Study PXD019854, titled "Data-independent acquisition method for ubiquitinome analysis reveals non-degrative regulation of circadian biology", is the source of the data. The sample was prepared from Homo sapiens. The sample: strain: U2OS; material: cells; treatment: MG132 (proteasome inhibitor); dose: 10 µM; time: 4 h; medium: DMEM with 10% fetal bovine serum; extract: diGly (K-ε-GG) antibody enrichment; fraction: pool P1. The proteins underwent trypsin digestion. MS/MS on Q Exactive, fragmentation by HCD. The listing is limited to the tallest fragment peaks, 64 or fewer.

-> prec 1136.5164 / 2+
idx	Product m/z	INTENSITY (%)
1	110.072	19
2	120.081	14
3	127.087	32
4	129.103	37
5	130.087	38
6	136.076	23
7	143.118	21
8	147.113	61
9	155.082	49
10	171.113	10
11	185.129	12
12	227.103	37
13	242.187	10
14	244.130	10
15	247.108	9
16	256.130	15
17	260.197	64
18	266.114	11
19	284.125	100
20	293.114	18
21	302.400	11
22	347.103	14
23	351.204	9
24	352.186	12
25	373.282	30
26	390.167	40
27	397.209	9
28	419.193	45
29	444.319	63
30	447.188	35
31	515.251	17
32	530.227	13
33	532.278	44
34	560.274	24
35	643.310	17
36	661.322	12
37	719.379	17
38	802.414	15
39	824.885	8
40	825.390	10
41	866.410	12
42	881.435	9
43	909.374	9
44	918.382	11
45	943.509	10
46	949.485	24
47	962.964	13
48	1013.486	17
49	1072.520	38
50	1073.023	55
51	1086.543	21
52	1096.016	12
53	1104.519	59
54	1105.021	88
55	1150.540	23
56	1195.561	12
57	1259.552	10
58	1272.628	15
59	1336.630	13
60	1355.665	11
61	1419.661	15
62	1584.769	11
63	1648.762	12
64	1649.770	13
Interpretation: GPEYLTQM[Oxidation]WHFM[Oxidation]C[Carbamidomethyl]DALIK
Confidence: secure, 99%
PTMs: oxidation on M8, oxidation on M12 and carbamidomethylation on C13 | Chemical formula: C102H150N24O29S3 | Theoretical neutral mass: 2271.0163 Da | Intensity explained: 80% | Backbone bonds with an ion: 14 of 17 | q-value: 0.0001 | Protein: Importin-5 (IPO5, O00410) | Residues: 738-755 | Observed mass: 2271.018 Da | Stretches of unproven order: G1-P2, Q7-M8, C13-D14
Annotation:
* 110.072 = imm. H
* 120.081 = imm. F
* 127.087 = a(2)
* 129.103 = y(1)-H2O
* 130.087 = y(1)-NH3
* 136.076 = imm. Y
* 147.113 = y(1)
* 155.082 = b(2)
* 185.129 = AL internal
* 227.103 = PE internal
* 242.187 = y(2)-H2O
* 256.130 = a(3)
* 260.197 = y(2)
* 266.114 = b(3)-H2O
* 284.125 = b(3)
* 293.114 = EY internal
* 347.103 = C[Carbamidomethyl]DA internal
* 373.282 = y(3)
* 390.167 = PEY internal
* 419.193 = a(4)
* 444.319 = y(4)
* 447.188 = b(4)
* 532.278 = a(5)
* 560.274 = b(5)
* 643.310 = b(6)-H2O
* 661.322 = b(6)
* 719.379 = y(6)
* 802.414 = y(7)-CH4SO
* 866.410 = y(7)
* 949.485 = y(8)-CH4SO
* 1013.486 = y(8)
* 1086.543 = y(9)-CH4SO
* 1104.519 = prec-CH4SO++
* 1105.021 = prec-CH4SO++ isotope
* 1150.540 = y(9)
* 1195.561 = b(10)-CH4SO
* 1259.552 = b(10)
* 1272.628 = y(10)-CH4SO
* 1336.630 = y(10)
* 1419.661 = y(11)-CH4SO
* 1648.762 = y(13)-CH4SO
* 1649.770 = y(13)-CH4SO isotope